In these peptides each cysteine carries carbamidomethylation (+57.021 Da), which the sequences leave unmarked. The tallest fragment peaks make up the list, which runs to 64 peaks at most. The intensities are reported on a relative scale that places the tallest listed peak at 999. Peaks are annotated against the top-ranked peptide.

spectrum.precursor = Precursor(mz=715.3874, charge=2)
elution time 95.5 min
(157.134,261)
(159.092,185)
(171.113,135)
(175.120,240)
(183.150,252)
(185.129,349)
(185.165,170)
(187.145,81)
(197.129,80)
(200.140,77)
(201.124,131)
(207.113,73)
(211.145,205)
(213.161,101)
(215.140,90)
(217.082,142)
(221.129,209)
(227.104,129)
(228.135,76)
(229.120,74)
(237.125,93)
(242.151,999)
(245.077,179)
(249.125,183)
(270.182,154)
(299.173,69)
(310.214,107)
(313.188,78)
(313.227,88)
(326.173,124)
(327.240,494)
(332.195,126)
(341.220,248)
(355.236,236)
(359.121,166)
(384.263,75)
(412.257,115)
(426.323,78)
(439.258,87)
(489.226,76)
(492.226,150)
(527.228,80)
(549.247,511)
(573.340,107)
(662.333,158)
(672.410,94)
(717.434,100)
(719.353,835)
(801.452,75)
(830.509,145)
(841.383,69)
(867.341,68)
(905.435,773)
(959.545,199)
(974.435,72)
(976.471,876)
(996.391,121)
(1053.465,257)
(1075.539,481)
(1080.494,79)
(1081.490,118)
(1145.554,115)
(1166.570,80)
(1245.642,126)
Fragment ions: 332.20 y3+ +GQK; 492.23 y4+ +C; 549.25 y5+ +G; 662.33 y6+ +I; 719.35 y7+ +G; 905.44 y8+ +W; 976.47 y9+ +A; 1075.54 y10+ +V; 1245.64 y12+ +GL; 185.13 b2+ +LA; 242.15 b3+ +G; 355.24 b4+ +L; 157.13 a2+; 327.24 a4+; 171.11 int GL; 185.17 int LV-CO; 213.16 int LV; 228.14 int GIG; 270.18 int GLV; 341.22 int AGLV; 159.09 immonium W
Call: LAGLVAWGIGCGQK, probability 0.99
PTMs: only the fixed ones
Formula: C64H104N18O17S
Backbone bonds with an ion: 10 of 13
Protein match: Phenoloxidase-activating factor 2 (733001, Q1HPQ5)
Observed mass: 1428.760 Da
Order not shown by the fragments: L1-A2, G12-K14

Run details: The sample derives from Bombyx mori. The sample: material: whole animal; time: pupa, day 3 post-pupation; stage: pupa. Peptides were produced with trypsin as the protease. MS/MS on Orbitrap Exploris 480, fragmentation by HCD.